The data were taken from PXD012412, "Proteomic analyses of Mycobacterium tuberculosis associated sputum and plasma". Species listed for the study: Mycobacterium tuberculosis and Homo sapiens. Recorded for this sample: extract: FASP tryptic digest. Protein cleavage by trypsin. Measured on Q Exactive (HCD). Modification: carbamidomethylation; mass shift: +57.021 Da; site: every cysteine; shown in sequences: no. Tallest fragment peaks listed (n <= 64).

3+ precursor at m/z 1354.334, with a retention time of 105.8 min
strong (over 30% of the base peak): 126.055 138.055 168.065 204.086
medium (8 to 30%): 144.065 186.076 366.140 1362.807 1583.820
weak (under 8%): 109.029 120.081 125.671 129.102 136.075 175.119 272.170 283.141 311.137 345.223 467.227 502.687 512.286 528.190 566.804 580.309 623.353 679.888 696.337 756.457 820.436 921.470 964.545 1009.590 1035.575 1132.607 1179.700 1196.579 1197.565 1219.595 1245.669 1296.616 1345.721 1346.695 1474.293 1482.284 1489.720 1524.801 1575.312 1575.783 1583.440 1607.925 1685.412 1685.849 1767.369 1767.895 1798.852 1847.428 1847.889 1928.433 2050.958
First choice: LSLHRPALEDLLLGSEAN(+1095.40)LTCTLTGLR selected as M+2
Est. probability: 90%
PTMs: an N-glycan of composition HexNAc3Hex3 on N18; Monoisotopic mass: 4057.9876 Da; Explained intensity: 70%; Bond coverage: 7 of 26; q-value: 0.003; Measured neutral mass: 4059.980 Da (M+2 peak)
Marked peaks:
- y1 +R, 175.119
- y3 +GL, 345.223
- y7, 820.436
- y8 +T, 921.470
- b10, 1132.607
- b10^2, 566.804
- b11^2 +L, 623.353
- b12^2 +L, 679.888
- oxonium HexNAc fragment, 138.055
- oxonium HexNAc fragment, 144.065
- oxonium HexNAc-2H2O, 168.065
- oxonium HexNAc-H2O, 186.076
- oxonium HexNAc, 204.086
- oxonium HexHexNAc, 366.140
- oxonium Hex2HexNAc, 528.190
- Y0^2, 1482.284
- Y1^2, 1583.820
- Y2^2, 1685.412
- Y4^2, 1847.428
- Y5^2, 1928.433